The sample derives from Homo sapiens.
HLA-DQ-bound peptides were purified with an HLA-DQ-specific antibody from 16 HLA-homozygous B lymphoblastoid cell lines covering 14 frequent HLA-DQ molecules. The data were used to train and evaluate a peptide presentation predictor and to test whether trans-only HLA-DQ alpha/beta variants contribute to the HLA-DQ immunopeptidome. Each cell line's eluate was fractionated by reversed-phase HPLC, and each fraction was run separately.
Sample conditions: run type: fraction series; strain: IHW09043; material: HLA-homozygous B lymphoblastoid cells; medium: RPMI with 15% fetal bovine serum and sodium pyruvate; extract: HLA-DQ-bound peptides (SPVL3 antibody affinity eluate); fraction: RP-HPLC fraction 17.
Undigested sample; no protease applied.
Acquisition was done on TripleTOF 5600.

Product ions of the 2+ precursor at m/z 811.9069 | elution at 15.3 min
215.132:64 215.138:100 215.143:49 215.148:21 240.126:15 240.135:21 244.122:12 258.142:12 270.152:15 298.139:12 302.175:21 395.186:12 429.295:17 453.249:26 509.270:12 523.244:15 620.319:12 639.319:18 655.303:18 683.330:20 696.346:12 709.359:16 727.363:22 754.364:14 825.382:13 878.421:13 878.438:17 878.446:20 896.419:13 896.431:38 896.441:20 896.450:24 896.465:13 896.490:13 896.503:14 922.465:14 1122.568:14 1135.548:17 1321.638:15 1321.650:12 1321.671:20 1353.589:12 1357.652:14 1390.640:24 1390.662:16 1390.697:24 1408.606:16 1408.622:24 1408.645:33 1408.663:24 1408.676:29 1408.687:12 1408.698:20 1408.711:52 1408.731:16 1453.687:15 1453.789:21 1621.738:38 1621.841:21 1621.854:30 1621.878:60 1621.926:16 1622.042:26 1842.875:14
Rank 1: EKGEPAAAAAPEAGASPV
Posterior probability: 90%
Formula: C69H111N19O26
Share of listed intensity explained: 31%
Backbone bonds with an ion: 8 of 17
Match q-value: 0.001
Protein: Myristoylated alanine-rich C-kinase substrate (MARCKS, P29966)
Residues: 86-103
Taxon: Homo sapiens
Order not shown by the fragments: E1-K2, G3-A7, P11-E12, A13-A15, P17-V18
Fragment annotation: y2 215.138, y3 302.175, y8 727.363, b2 258.142, b7 683.330, b8 754.364, b9 825.382, b10 896.450, b12 1122.568, b15 1321.638, b16 1408.676, y8-H2O 709.359, y11-H2O 922.465, b2-H2O 240.135, b3-NH3 298.139, b5-H2O 523.244, b10-H2O 878.438, b16-H2O 1390.662, b16-NH3++ 696.346, internal PAAAAA 453.249